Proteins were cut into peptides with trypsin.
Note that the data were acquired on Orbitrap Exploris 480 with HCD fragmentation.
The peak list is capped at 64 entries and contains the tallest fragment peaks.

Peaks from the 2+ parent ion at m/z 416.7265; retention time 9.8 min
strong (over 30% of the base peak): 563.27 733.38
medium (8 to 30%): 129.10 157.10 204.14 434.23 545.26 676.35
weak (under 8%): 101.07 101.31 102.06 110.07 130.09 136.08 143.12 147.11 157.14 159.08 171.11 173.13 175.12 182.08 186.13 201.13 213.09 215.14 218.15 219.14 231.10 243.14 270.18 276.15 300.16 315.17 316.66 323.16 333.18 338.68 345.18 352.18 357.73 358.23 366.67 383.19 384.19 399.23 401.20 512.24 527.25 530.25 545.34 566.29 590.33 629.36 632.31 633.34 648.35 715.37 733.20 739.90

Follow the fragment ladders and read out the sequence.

The uncharged mass of the precursor at m/z 416.7265 (2+) is 831.438 Da.

y ladder from the C-terminus, baseline water + proton = 19.018:
y1 147.11: +128.09 = K
y2 204.14: +57.03 = G
y3 333.18: +129.04 = E
y4 434.23: +101.05 = T
y5 563.27: +129.04 = E
y6 676.35: +113.08 = L/I
y7 733.38: +57.03 = G
Interval from the last y ion to the full peptide (MH+): 99.07 = V

b ions: N-terminus first, starting mass one proton (1.007):
b 157.10: +156.09 = possibly R, or G + V
b 270.18: +113.08 = L/I
b 399.23: +129.05 = E

Assigned peptide VGIETEGK, theoretical mass 831.434 Da. The steps do not tell L from I, so the letters chosen there are not shown by the ladders.

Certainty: very high, 99%
Matched peaks: y1 (147.11); y2 (204.14); y3 (333.18); y4 (434.23); y5 (563.27); y6 (676.35); y6(2+) (338.68); y7 (733.38); b2 (157.10); b3 (270.18); b4 (399.23); y1-17 (130.09); y2-18 (186.13); y3-18 (315.17); y5-18 (545.26); y7-18 (715.37); a2 (129.10); int. GI-28 (143.12); int. GI (171.11); int. ET-18 (213.09); int. IE-28 (215.14); int. ET (231.10); int. IE (243.14); int. GIE (300.16); int. GIET (401.20); imm. E (102.06)